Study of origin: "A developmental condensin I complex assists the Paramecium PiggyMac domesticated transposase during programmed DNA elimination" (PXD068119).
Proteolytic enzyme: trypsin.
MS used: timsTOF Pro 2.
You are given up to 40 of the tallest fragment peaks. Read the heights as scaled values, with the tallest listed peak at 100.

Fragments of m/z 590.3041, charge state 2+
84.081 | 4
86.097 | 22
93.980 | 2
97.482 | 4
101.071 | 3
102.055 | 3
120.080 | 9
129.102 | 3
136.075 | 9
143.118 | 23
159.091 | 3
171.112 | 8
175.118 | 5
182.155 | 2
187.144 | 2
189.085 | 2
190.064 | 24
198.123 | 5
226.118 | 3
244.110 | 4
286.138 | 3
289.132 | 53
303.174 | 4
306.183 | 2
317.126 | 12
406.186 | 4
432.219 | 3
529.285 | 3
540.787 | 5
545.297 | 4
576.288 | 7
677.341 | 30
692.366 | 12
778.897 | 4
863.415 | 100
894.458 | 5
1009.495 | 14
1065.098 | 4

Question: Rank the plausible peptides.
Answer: GIDTTFLEQR (firm)

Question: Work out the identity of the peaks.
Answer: y1 = 175.118, y2 = 303.174, y3 = 432.219, y4 = 545.297, y5 = 692.366, y7 = 894.458, y8 = 1009.495, b2 = 171.112, b3 = 286.138, a2 = 143.118, immonium L/I = 86.097, immonium Q = 101.071, immonium E = 102.055, immonium F = 120.080

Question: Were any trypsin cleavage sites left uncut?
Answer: It has none.